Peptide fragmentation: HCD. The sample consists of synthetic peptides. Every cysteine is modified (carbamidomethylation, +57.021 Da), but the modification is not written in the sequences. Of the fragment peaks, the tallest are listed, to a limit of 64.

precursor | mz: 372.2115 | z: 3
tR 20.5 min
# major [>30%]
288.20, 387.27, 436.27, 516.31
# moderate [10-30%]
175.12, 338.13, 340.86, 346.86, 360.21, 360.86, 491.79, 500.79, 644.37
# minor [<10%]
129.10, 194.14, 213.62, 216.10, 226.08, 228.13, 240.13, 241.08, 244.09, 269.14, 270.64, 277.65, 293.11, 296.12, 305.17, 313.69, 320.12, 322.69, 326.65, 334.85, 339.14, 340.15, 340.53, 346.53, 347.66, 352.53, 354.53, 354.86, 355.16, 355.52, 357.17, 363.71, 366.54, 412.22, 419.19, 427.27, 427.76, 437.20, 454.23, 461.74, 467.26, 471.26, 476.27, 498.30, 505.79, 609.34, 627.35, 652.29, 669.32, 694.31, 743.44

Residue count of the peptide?
9 residues in total.

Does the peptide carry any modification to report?
No modification to report.

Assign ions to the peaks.
175.12: y1 +R, 288.20: y2 +L, 387.27: y3 +V, 194.14: y3 2+, 516.31: y4 +E, 644.37: y5 +Q, 322.69: y5 2+, 743.44: y6 +V, 436.27: y7 2+ +K, 500.79: y8 2+ +E, 244.09: b2 +NE, 471.26: b4 +KV, 498.30: y4-H2O, 627.35: y5-NH3, 313.69: y5-H2O 2+, 363.71: y6-NH3 2+, 427.27: y7-H2O 2+, 427.76: y7-NH3 2+, 491.79: y8-H2O 2+, 226.08: b2-H2O, 355.16: b3-NH3, 454.23: b4-NH3, 216.10: a2, 366.54: p-NH3 3+, 228.13: int. VQ

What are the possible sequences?
NEKVQEVLR (99%)

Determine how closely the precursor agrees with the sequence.
We calculate m/z 372.2120, so the error is -1.4 ppm.

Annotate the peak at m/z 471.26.
m/z 471.26 represents b4, namely the first 4 residues (NEKV), charge 1+.

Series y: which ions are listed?
y1, y2, y3, y4, y5, y6, y7 and y8.